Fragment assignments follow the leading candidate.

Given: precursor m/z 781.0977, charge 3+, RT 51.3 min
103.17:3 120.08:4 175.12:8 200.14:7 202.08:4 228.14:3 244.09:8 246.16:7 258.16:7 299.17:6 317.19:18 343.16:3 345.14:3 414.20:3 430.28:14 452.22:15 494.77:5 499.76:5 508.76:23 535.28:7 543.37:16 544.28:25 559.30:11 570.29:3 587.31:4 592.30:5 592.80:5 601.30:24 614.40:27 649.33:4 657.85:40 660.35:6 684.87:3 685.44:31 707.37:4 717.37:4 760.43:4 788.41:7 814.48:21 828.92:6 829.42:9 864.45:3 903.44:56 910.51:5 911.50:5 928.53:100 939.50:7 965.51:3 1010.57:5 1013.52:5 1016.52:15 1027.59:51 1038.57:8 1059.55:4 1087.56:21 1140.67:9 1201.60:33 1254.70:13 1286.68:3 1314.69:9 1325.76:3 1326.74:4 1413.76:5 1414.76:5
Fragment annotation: 175.12 y1; 246.16 y2; 317.19 y3; 430.28 y4; 543.37 y5; 614.40 y6; 685.44 y7; 814.48 y8; 928.53 y9; 1027.59 y10; 1140.67 y11; 1254.70 y12; 1325.76 y13; 258.16 b2; 559.30 b5; 660.35 b6; 717.37 b7; 788.41 b8; 903.44 b9; 452.22 b9^2; 1016.52 b10; 508.76 b10^2; 1087.56 b11; 544.28 b11^2; 1201.60 b12; 601.30 b12^2; 1314.69 b13; 657.85 b13^2; 1413.76 b14; 707.37 b14^2; 828.92 b16^2; 864.45 b17^2; 910.51 y9-18; 911.50 y9-17; 1010.57 y10-17; 499.76 b10-18^2; 535.28 b11-18^2; 592.30 b12-18^2; 592.80 b12-17^2; 649.33 b13-17^2; 200.14 internal-NL-28; 228.14 internal-NL; 244.09 internal-NE; 299.17 internal-LAN; 343.16 internal-VNE; 345.14 internal-TGAD; 414.20 internal-DLAN; 120.08 immonium F; 829.42 b16^2 13C; 1414.76 b14 13C
Suggested sequence: RTPGFTGADLANLVNEAALLAAR
Confidence in the match: near certain
Elemental formula: C102H169N31O32
Precursor mass error: +6.9 ppm
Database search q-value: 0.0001

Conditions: Organism of origin: Desulfofundulus sp. TPOSR. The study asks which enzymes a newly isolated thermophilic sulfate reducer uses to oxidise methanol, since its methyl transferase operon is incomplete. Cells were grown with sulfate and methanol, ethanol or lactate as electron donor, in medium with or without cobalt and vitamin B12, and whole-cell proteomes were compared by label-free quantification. Sample details: strain: TPOSR (DSM 110707); genome: GCF_011393055.1; material: cells; treatment: lactate (20 mM) as electron donor; time: mid-exponential phase. Peptides were produced with trypsin as the protease. Peptides were fragmented with HCD and the spectra were recorded on Orbitrap Exploris 480.